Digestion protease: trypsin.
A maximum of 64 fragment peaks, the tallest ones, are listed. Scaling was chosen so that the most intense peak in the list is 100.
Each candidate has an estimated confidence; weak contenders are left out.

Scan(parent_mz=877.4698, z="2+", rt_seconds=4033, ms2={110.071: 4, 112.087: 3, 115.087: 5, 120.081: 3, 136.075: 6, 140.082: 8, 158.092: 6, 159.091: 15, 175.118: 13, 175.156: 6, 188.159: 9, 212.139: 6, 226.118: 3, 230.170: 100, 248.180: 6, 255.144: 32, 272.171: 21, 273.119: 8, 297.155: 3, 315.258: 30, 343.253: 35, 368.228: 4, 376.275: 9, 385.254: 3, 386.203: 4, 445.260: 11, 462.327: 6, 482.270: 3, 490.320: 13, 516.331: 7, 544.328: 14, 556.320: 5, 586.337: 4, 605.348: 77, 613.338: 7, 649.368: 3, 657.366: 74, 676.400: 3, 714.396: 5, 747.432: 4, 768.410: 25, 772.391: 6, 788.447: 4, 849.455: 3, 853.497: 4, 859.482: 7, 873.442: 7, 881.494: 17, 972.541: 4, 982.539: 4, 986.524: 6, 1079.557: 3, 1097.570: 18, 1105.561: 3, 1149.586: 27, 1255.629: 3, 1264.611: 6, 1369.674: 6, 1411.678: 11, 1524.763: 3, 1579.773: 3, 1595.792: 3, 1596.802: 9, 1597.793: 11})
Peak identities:
175.118,y1
272.171,y2
385.254,y3
556.320,y5
657.366,y6
772.391,y7
873.442,y8
986.524,y9
1149.586,y10
1264.611,y11
1411.678,y12
343.253,b1
490.320,b2
605.348,b3
768.410,b4
881.494,b5
982.539,b6
1097.570,b7
1255.629,b9
1369.674,b10
158.092,y1-NH3
255.144,y2-NH3
368.228,y3-NH3
482.270,y4-NH3
1079.557,b7-H2O
315.258,a1
462.327,a2
853.497,a5
273.119,int TGN
386.203,int TGNL
112.087,immonium R-NH3
120.081,immonium F
136.075,immonium Y
230.170,tag ion
Leading candidate: (tmt)-LFDYLTDTGNLPR
Est. probability: 0.99
Modified residues: a TMT 6/10/11-plex tag on the N-terminus | Calculated mass: 1752.9249 Da | Mass error: +0.1 ppm | Bonds covered: 12 of 12 | Neutral mass: 1752.925 Da | Residues whose order the peaks leave open: none
Probable co-eluting peptide: (tmt)-SQVPFAWAPGWNSPQAWNK(tmt), 3+, precursor 877.13. Ions: y1 376.275, b2 445.260, b3 544.328, y3 676.400, y4 747.432, b5 788.447, b6 859.482, y6 972.541